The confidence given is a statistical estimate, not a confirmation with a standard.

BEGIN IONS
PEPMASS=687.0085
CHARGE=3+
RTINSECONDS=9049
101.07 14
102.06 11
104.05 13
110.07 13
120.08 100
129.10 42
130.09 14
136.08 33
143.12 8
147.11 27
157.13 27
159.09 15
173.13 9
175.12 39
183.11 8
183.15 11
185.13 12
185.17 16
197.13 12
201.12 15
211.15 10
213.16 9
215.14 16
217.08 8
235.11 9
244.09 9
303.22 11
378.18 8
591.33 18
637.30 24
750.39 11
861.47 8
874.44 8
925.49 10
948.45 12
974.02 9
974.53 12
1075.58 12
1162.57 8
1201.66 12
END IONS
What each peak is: 102.06 Imm-E; 120.08 Imm-F; 129.10 y1-18; 130.09 y1-17; 136.08 Imm-Y; 147.11 y1; 157.13 a2; 185.13 b2; 201.12 y2-17; 378.18 y3; 637.30 y6; 750.39 y7; 948.45 b17-17(2+); 1162.57 b10
ID: AIDLN[+0.9840]KEVYDFLSTAC[+57.0215]AK 80%

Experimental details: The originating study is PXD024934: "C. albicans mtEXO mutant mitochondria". Species: Candida albicans. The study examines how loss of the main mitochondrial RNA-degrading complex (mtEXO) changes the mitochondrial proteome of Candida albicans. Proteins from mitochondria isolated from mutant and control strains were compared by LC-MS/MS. Sample details: material: isolated mitochondria; extract: FASP trypsin digest. The peptides result from digestion with trypsin. Data were collected with HCD fragmentation on LTQ Orbitrap Elite.